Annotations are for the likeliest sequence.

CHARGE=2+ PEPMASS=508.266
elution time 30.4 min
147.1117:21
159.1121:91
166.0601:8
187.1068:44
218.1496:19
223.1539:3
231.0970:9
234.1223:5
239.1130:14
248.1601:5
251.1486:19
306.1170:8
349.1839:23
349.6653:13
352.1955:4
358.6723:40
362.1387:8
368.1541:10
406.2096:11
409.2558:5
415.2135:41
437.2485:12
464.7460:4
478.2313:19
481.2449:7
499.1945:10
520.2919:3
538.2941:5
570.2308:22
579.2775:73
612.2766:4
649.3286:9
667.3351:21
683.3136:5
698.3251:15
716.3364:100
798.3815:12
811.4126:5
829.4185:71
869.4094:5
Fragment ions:
  147.1117 y1
  218.1496 y2
  349.1839 y3
  478.2313 y4
  579.2775 y5
  716.3364 y6
  358.6723 y6(2+)
  829.4185 y7
  415.2135 y7(2+)
  464.7460 y8(2+)
  187.1068 b2
  437.2485 b4
  538.2941 b5
  667.3351 b6
  798.3815 b7
  869.4094 b8
  698.3251 y6-H2O
  349.6653 y6-H2O(2+)
  811.4126 y7-H2O
  406.2096 y7-H2O(2+)
  520.2919 b5-H2O
  649.3286 b6-H2O
  159.1121 a2
  409.2558 a4
  223.1539 internal IH-CO
  231.0970 internal TE
  239.1130 internal HT
  251.1486 internal IH
  352.1955 internal IHT
  362.1387 internal TEM
  368.1541 internal HTE
  499.1945 internal HTEM
Suggested sequence: SVIHTEMAK - 0.99
Elemental formula: C43H74N12O14S; Calculated mass: 1014.5168 Da; Cleavages seen: 8 of 8; Order taken from the database: none

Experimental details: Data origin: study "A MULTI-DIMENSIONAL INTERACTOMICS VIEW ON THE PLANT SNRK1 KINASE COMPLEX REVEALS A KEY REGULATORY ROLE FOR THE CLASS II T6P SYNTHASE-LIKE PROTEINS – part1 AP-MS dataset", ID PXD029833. Organism(s): Arabidopsis thaliana. Peptides were produced with trypsin as the protease.